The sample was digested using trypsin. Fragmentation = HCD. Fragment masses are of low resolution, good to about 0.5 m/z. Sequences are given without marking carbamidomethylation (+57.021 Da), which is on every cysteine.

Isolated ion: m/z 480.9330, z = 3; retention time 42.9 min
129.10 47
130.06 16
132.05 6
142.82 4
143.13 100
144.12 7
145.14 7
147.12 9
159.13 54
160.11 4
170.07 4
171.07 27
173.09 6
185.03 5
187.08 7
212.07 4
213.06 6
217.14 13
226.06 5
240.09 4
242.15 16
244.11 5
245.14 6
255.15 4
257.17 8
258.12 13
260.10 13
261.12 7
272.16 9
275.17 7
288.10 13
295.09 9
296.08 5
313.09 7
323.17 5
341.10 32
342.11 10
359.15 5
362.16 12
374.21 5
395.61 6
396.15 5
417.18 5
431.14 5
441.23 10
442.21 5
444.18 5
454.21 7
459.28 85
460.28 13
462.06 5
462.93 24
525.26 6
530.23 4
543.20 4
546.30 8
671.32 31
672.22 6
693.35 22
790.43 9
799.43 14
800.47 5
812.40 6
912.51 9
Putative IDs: {"AVATWLKPDPSQK": 0.99}
Formula: C66H105N17O19
Mass error: -0.1 ppm
Explained intensity: 58%
Bond coverage: 10 of 12
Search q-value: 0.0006
Specificity: one end was not made by the enzyme
Order not shown by the fragments: A1-V2, T4-W5
Peaks accounted for: a2 143.13 | y4 459.28 | immonium W 159.13 | y1-H2O 129.10 | y6 671.32 | b2 171.07 | b3 242.15 | y7 799.43 | y5^2 288.10 | y4 M+1 460.28 | y2-NH3 258.12 | y3 362.16 | y4-H2O 441.23 | y8 912.51 | y1 147.12 | y2-H2O 257.17 | y2 275.17 | y6 M+1 672.22 | y7 M+1 800.47